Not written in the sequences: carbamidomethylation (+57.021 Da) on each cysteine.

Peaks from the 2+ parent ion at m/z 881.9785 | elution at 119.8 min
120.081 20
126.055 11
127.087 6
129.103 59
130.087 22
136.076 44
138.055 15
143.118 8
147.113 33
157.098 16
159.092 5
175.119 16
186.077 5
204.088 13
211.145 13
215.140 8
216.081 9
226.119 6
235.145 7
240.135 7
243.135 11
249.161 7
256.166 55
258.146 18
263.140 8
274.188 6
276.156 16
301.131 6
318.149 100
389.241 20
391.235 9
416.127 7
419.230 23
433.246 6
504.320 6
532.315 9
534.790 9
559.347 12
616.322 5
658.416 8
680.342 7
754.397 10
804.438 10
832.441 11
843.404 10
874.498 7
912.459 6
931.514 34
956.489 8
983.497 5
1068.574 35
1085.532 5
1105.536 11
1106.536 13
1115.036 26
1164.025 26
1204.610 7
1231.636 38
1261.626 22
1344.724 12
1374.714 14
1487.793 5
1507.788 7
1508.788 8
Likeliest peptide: GVVYIYHGSEVGILEK
Chance of being right: 0.99
Molecular formula: C82H127N19O24
Monoisotopic mass: 1761.9301 Da
Precursor error: +7.0 ppm
Bonds covered: 13 of 15
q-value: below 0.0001
Measured neutral mass: 1761.942 Da
Residues the ladder does not order: G1-V2, S9-E10
Peak labels:
129.103 → a2
130.087 → y1-NH3
136.076 → Y immonium
147.113 → y1
157.098 → b2
215.140 → internal LE-CO
235.145 → internal VY-CO
243.135 → internal LE
256.166 → b3
258.146 → y2-H2O
263.140 → internal VY
276.156 → y2
301.131 → internal YH
389.241 → y3
391.235 → a4
419.230 → b4
504.320 → a5
532.315 → b5
534.790 → y10++
559.347 → y5
616.322 → y11++
658.416 → y6
754.397 → y13++
804.438 → a7
832.441 → b7
874.498 → y8
931.514 → y9
1068.574 → y10
1105.536 → b10
1106.536 → b10 13C
1204.610 → b11
1231.636 → y11
1261.626 → b12
1344.724 → y12
1374.714 → b13
1487.793 → b14
1507.788 → y13
1508.788 → y13 13C

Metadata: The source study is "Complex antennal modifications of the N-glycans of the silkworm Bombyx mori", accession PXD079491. Sample from Bombyx mori. Sample conditions: extract: HILIC glycopeptide enrichment, trypsin in-solution digest. Proteins were digested with trypsin. Which instrument and fragmentation? Q Exactive HF and HCD.